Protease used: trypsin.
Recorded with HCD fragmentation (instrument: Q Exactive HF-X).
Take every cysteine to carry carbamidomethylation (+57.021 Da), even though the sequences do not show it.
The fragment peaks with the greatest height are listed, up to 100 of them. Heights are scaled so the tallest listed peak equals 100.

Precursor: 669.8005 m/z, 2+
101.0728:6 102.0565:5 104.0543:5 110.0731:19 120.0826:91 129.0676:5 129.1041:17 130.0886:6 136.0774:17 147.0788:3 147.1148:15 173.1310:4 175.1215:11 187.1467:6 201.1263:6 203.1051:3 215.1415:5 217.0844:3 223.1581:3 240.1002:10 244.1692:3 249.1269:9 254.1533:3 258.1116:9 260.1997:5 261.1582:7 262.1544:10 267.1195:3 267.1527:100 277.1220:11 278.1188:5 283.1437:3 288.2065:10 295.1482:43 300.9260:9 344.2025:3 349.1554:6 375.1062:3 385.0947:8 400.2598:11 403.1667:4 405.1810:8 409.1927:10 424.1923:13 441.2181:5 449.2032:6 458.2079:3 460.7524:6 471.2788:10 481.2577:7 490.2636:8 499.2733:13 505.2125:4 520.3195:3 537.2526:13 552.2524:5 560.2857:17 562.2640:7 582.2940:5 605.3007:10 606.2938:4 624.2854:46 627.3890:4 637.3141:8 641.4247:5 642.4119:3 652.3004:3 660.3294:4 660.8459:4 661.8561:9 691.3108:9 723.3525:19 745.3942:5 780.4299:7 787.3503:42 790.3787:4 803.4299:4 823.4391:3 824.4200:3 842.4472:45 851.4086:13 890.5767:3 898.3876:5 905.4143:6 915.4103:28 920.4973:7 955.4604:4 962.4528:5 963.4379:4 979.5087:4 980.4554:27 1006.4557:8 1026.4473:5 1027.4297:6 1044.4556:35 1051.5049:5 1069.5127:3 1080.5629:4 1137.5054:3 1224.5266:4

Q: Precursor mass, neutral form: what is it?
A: Computed: 1337.586 Da. Method: (m/z − 1.00728) × 2.

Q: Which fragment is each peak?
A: 175.1215 y1, 262.1544 y2, 409.1927 y3, 537.2526 y4, 624.2854 y5, 787.3503 y6, 915.4103 y7, 458.2079 y7++, 1044.4556 y8, 295.1482 b2, 424.1923 b3, 552.2524 b4, 560.2857 y5-CH4SO, 723.3525 y6-CH4SO, 851.4086 y7-CH4SO, 898.3876 y7-NH3, 449.2032 y7-H2O++, 980.4554 y8-CH4SO, 1026.4473 y8-H2O, 1027.4297 y8-NH3, 267.1527 a2, 240.1002 EQ-H2O internal, 249.1269 FE-CO internal, 258.1116 EQ internal, 277.1220 FE internal, 405.1810 FEQ internal, 101.0728 imm. Q, 102.0565 imm. E, 104.0543 imm. M, 120.0826 imm. F, 136.0774 imm. Y

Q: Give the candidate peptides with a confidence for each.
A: FFEQYSQM[Oxidation]SR
How sure: almost certain, 99%
Lower-ranked matches: none found

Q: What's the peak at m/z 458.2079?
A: At m/z 458.2079 the ion is y7++, which denotes the last 7 residues (QYSQMSR), charge 2+.

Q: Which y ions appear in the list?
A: y1, y2, y3, y4, y5, y6, y7 and y8.

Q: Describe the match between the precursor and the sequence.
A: Against the calculated m/z of 669.7928, the error is +11.5 ppm.

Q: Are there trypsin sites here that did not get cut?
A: None.